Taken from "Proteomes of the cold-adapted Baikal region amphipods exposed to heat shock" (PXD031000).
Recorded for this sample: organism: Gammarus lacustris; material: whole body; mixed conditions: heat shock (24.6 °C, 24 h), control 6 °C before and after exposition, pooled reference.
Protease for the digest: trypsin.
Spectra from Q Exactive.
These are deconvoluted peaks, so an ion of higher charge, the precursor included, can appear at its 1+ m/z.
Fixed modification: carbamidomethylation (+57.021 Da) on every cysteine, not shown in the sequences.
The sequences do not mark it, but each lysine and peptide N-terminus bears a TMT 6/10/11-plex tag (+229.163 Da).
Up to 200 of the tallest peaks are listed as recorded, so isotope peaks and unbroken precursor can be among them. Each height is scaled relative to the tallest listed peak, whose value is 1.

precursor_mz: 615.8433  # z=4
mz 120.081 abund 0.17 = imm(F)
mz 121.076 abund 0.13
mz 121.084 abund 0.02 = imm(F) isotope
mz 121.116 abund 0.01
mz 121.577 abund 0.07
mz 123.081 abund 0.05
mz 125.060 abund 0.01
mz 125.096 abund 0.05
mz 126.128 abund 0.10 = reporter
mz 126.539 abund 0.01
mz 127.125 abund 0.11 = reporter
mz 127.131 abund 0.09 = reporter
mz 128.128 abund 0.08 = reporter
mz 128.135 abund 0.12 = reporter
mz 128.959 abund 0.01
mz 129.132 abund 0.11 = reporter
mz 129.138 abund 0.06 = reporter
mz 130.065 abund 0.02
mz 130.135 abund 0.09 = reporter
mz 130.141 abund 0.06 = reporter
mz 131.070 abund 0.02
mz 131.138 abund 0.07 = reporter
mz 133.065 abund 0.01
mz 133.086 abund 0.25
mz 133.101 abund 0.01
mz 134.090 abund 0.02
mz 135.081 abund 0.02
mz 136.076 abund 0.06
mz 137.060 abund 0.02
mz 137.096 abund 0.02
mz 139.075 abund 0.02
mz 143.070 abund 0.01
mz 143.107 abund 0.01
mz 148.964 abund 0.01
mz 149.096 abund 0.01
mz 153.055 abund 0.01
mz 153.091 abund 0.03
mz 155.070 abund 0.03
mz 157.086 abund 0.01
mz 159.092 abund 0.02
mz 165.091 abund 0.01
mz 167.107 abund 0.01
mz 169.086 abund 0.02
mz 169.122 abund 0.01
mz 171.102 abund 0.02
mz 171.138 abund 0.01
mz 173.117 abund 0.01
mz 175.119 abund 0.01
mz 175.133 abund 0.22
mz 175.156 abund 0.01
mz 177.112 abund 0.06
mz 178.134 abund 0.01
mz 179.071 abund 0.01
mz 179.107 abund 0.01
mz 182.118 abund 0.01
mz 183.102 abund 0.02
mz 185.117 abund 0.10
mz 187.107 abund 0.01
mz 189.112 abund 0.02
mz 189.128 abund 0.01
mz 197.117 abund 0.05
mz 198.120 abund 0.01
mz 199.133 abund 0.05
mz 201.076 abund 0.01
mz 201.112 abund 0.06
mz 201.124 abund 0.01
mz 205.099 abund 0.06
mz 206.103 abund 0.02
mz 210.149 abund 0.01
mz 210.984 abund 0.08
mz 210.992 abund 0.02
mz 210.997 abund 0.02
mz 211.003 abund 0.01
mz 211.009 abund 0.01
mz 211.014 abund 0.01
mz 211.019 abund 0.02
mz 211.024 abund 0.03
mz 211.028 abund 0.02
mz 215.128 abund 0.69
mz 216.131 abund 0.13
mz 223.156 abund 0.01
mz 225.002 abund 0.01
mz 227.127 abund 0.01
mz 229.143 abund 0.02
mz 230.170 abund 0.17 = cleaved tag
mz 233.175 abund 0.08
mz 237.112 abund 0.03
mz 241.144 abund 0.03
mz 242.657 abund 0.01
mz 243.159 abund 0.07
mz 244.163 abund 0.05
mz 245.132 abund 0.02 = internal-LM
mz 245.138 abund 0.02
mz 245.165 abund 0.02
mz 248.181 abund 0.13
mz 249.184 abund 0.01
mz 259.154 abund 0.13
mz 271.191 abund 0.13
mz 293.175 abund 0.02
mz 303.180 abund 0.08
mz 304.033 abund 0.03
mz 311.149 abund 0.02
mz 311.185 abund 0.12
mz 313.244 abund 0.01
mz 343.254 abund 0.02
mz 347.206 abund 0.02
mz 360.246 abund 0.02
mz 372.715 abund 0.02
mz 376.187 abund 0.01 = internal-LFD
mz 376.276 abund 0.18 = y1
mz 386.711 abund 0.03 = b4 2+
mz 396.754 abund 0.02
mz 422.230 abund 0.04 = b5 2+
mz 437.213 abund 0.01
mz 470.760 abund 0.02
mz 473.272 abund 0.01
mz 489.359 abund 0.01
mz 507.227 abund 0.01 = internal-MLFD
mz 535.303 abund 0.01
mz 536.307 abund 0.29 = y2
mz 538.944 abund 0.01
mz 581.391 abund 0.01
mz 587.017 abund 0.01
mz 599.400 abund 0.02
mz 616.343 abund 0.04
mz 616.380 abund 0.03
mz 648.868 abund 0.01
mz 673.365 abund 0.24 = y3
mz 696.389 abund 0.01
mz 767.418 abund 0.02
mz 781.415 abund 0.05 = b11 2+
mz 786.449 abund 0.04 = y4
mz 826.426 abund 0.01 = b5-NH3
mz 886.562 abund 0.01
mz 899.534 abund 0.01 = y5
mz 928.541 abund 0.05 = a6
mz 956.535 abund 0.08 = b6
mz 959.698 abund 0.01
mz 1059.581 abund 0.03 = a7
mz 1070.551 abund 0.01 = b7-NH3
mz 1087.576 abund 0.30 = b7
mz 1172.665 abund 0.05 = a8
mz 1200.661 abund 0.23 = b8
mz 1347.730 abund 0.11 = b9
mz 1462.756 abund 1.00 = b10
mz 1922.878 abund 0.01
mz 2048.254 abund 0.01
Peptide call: QRQ[Deamidated]EALMLFDVLIHCK 85%; alternatively Q[Deamidated]RQEALMLFDVLIHCK 10%
These differ only in where the modification sits.
Calculated mass: 2459.3435 Da | Bond coverage: 12 of 15